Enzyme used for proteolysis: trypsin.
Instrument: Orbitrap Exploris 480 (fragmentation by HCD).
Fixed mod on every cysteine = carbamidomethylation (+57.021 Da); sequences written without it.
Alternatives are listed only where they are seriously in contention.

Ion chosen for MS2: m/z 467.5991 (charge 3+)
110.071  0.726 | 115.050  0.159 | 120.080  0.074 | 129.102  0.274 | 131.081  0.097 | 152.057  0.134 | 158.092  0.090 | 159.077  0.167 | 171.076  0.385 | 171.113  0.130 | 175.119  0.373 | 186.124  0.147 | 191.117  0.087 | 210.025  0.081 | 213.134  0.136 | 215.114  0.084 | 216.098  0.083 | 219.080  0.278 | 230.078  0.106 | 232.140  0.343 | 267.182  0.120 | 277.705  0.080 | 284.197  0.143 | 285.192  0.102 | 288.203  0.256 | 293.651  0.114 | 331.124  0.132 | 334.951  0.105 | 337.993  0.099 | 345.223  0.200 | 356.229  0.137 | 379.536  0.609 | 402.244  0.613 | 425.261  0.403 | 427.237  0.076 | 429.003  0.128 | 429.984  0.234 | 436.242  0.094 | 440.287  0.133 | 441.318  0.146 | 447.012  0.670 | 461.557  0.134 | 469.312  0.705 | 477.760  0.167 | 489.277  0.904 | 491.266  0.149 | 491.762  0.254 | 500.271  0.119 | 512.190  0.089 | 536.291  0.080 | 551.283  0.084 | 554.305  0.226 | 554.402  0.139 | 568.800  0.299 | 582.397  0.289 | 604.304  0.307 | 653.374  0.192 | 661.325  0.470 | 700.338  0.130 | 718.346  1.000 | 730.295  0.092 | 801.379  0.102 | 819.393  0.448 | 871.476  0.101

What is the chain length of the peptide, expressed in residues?
Its length is 15 residues.

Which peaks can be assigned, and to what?
175.119 (y1 +R); 232.140 (y2 +G); 345.223 (y3 +I); 402.244 (y4 +G); 489.277 (y5 +S); 604.304 (y6 +D); 661.325 (y7 +G); 718.346 (y8 +G); 819.393 (y9 +T); 186.124 (b2 +GK); 285.192 (b3 +V); 356.229 (b4 +A); 469.312 (b5 +L); 582.397 (b6 +I); 500.271 (b11^2); 158.092 (y1-NH3); 215.114 (y2-NH3); 293.651 (y6-H2O^2); 700.338 (y8-H2O); 801.379 (y9-H2O); 267.182 (b3-H2O); 491.266 (b11-H2O^2); 491.762 (b11-NH3^2); 441.318 (a5); 554.402 (a6); 115.050 (internal GG); 131.081 (internal TG-CO); 159.077 (internal TG); 171.113 (internal VA); 216.098 (internal TGG); 230.078 (internal GGD); 284.197 (internal VAL); 331.124 (internal TGGD)

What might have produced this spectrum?
GKVALITGGDSGIGR (prob. 99%)